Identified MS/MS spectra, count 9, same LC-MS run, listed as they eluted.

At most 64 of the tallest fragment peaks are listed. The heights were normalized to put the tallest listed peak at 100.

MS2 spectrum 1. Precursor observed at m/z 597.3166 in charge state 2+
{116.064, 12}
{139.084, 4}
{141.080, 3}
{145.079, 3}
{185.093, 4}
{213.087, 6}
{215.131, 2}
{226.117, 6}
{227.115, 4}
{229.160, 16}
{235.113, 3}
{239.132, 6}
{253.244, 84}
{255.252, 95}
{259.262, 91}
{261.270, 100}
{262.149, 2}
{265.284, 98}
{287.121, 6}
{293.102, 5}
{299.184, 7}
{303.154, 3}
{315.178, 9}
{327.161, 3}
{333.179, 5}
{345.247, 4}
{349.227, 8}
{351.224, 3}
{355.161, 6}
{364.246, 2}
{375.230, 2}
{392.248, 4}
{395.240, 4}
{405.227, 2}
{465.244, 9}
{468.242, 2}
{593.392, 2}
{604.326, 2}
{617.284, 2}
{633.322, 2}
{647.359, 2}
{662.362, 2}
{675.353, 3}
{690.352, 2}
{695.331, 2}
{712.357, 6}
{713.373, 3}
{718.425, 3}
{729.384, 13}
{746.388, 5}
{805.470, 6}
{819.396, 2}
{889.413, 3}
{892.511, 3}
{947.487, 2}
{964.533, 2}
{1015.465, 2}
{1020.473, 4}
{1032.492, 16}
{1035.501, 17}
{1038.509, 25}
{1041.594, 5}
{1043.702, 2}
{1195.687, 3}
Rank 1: (+304.21)-C(+57.02)PQELSR
ID confidence: very likely, 90%
Other possibilities: none in contention
Elemental formula: C43[13C]7H85N13[15N]2O16S | Intensity explained: 5% | Species: Cricetulus griseus | Observed mass: 1192.619 Da
Peaks accounted for: {"262.149": "y2", "375.230": "y3", "729.384": "y6", "465.244": "b1", "690.352": "b3", "819.396": "b4", "712.357": "y6-NH3", "662.362": "a3"}

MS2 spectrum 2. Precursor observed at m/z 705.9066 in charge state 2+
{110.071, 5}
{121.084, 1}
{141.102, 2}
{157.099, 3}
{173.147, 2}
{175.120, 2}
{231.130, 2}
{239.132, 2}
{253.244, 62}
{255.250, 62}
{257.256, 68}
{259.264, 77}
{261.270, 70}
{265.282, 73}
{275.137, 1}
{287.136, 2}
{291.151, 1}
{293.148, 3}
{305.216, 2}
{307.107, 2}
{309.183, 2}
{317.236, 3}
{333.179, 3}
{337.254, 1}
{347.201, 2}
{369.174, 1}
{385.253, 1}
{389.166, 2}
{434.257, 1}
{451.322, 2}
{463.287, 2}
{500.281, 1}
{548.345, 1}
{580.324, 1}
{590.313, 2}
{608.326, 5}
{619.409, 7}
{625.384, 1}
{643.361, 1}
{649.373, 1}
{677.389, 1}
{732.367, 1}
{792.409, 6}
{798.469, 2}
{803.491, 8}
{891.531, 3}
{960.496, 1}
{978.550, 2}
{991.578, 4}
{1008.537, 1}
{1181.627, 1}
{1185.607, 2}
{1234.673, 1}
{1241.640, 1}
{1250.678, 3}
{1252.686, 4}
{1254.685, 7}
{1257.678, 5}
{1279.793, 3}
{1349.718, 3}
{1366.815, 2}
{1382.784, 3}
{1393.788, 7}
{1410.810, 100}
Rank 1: (+304.21)-DTSPSPAK(+304.21)
ID confidence: very likely, 90%
Other possibilities: none in contention
Elemental formula: C49[13C]14H105N11[15N]4O20 | Intensity explained: 21% | Species: Cricetulus griseus | Observed mass: 1409.799 Da
Peaks accounted for: {"451.322": "y1", "619.409": "y3", "803.491": "y5", "991.578": "y7", "608.326": "b3", "792.409": "b5", "960.496": "b7", "590.313": "b3-H2O", "580.324": "a3", "1410.810": "parent", "305.216": "intact tag"}

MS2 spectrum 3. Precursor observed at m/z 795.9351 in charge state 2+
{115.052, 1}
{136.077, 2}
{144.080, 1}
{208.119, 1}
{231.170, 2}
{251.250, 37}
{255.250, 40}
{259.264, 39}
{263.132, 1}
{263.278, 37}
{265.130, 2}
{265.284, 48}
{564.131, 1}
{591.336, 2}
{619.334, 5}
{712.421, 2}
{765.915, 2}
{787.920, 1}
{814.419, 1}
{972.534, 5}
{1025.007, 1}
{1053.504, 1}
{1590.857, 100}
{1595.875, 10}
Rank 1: (+304.21)-GQEPYSSSK(+304.21)
ID confidence: very likely, 90%
Other possibilities: none in contention
Elemental formula: C57[13C]14H113N13[15N]4O23 | Intensity explained: 34% | Observed mass: 1589.856 Da
Peaks accounted for: {"712.421": "y4", "972.534": "y6", "619.334": "b3", "1053.504": "b7", "591.336": "a3", "1590.857": "parent", "136.077": "Y immonium"}

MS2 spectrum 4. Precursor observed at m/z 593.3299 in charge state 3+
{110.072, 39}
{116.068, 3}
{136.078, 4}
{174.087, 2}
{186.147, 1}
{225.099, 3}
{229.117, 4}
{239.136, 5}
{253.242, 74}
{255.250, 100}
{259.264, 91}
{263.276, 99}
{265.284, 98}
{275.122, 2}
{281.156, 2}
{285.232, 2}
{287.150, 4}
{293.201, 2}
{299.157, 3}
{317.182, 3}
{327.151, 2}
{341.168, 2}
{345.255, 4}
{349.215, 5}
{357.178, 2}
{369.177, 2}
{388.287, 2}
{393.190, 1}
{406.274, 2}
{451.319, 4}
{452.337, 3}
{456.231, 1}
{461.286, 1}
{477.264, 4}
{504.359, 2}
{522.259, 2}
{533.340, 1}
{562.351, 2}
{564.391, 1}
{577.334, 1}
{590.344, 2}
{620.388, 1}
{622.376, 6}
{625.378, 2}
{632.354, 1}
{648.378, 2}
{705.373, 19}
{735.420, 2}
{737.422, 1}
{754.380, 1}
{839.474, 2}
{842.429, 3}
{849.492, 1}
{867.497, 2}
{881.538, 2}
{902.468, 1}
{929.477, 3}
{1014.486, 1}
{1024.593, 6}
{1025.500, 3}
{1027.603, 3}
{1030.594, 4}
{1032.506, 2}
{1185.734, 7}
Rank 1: (+304.21)-DGIDHSNIGNK(+304.21)
ID confidence: very likely, 90%
Other possibilities: none in contention
Elemental formula: C63[13C]14H126N18[15N]4O25 | Intensity explained: 14% | Observed mass: 1776.968 Da
Peaks accounted for: {"451.319": "y1", "622.376": "y3", "477.264": "b2", "590.344": "b3", "705.373": "b4", "842.429": "b5", "929.477": "b6", "522.259": "b7²⁺", "456.231": "b6-H2O²⁺", "1025.500": "b7-H2O", "562.351": "a3", "110.072": "H immonium"}

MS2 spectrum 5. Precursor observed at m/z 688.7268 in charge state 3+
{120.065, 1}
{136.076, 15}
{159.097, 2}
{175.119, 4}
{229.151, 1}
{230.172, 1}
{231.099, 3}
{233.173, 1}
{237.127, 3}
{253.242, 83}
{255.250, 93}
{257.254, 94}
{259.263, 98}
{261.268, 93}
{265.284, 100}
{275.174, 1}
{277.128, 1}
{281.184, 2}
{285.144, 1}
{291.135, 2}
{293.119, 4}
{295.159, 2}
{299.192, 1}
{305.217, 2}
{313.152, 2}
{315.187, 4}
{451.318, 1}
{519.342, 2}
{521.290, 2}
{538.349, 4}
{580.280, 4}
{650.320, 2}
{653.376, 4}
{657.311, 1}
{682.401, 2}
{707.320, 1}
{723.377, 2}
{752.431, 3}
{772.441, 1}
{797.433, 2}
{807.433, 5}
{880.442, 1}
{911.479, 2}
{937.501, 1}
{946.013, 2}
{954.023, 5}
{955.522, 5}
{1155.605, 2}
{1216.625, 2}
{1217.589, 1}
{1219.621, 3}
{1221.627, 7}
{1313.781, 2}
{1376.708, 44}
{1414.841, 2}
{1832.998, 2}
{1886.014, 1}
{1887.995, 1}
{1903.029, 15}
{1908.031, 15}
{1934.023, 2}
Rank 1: (+304.21)-TDETEK(+304.21)VDSK(+304.21)
ID confidence: very likely, 90%
Other possibilities: none in contention
Elemental formula: C70[13C]21H153N15[15N]6O31 | Intensity explained: 3% | Observed mass: 2063.159 Da
Peaks accounted for: {"451.318": "y1", "538.349": "y2", "653.376": "y3", "1313.781": "y6", "1414.841": "y7", "772.441": "y8²⁺", "521.290": "b2", "650.320": "b3", "807.433": "b9²⁺"}

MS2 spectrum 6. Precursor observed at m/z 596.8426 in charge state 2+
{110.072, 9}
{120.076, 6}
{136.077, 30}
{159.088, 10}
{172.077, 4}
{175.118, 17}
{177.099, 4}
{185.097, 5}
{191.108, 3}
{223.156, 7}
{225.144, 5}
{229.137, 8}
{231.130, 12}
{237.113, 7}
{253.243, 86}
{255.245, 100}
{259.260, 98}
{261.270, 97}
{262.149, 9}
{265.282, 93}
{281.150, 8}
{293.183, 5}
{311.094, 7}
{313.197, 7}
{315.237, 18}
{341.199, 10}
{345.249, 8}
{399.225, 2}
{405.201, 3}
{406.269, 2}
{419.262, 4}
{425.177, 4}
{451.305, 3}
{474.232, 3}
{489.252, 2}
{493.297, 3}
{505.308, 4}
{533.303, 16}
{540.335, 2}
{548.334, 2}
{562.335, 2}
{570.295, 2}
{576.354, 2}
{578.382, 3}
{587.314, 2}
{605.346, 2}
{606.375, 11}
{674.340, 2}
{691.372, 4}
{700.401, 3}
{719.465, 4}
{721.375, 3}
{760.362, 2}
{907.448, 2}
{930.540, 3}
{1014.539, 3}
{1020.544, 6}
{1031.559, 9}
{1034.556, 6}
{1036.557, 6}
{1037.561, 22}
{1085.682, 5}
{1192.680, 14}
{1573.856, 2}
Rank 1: (+304.21)-TSLIPDSR
ID confidence: very likely, 90%
Other possibilities: none in contention
Elemental formula: C45[13C]7H90N12[15N]2O17 | Intensity explained: 7% | Observed mass: 1191.671 Da
Peaks accounted for: {"175.118": "y1", "262.149": "y2", "474.232": "y4", "587.314": "y5", "700.401": "y6", "406.269": "b1", "493.297": "b2", "606.375": "b3", "719.465": "b4", "570.295": "y5-NH3", "578.382": "a3"}

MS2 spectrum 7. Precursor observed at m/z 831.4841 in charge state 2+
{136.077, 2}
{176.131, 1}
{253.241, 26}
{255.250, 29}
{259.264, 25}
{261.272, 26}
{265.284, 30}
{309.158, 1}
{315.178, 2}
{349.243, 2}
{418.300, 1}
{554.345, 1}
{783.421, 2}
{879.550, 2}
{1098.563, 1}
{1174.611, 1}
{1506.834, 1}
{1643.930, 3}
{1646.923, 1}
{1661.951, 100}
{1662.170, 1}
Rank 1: (+304.21)-TFTESEVLK(+304.21)
ID confidence: very likely, 90%
Other possibilities: none in contention
Elemental formula: C63[13C]14H126N12[15N]4O23 | Intensity explained: 40% | Species: Cricetulus griseus | Observed mass: 1660.954 Da
Peaks accounted for: {"879.550": "y5", "783.421": "b4", "1098.563": "b7", "1661.951": "parent"}

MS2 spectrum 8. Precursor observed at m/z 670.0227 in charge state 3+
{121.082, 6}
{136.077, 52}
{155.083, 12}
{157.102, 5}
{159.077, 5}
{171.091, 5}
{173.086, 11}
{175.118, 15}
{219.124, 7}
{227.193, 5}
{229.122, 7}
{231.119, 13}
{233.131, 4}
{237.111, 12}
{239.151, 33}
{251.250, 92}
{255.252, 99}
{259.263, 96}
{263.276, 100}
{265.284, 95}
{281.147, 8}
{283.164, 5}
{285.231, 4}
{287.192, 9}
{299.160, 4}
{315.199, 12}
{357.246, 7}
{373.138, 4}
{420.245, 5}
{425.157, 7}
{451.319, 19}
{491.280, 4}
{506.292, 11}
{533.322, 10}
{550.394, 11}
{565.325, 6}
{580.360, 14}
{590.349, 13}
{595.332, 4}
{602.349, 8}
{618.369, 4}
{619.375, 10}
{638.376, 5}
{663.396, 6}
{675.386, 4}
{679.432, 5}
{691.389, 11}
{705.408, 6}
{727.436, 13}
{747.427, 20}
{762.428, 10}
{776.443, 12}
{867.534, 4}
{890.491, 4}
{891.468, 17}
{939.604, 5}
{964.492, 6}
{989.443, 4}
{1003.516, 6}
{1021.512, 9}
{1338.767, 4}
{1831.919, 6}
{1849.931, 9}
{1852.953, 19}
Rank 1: (+304.21)-DLGTADSGPYFEK(+304.21)
ID confidence: near certain, 99%
Other possibilities: none in contention
Elemental formula: C78[13C]14H140N16[15N]4O29 | Intensity explained: 17% | Observed mass: 2007.046 Da
Peaks accounted for: {"451.319": "y1", "580.360": "y2", "727.436": "y3", "890.491": "y4", "420.245": "b1", "533.322": "b2", "590.349": "b3", "691.389": "b4", "762.428": "b5", "964.492": "b7", "1021.512": "b8", "1003.516": "b8-H2O", "663.396": "a4", "136.077": "Y immonium"}

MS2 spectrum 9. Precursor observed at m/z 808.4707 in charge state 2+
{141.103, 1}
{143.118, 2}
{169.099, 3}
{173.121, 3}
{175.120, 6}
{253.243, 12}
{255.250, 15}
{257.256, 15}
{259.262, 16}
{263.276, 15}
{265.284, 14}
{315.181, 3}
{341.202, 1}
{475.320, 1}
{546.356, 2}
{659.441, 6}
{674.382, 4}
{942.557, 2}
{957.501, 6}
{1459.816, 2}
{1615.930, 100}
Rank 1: (+304.21)-GIALPADTVEGLR
ID confidence: very likely, 90%
Other possibilities: none in contention
Elemental formula: C65[13C]7H123N17[15N]2O22 | Intensity explained: 55% | Species: Cricetulus griseus | Observed mass: 1614.927 Da
Peaks accounted for: {"175.120": "y1", "674.382": "y6", "957.501": "y9", "475.320": "b2", "546.356": "b3", "659.441": "b4", "942.557": "b7", "1615.930": "parent"}

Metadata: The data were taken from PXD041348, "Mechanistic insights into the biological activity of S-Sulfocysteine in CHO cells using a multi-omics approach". The sample originates from Cricetulus griseus. Sample details: run type: fraction series; strain: CHO-K1 GS; material: cells; extract: tryptic peptides, high pH reversed-phase fraction; fraction: fraction 2. The protein sample was treated with trypsin for digestion. For these measurements the instrument was timsTOF Pro.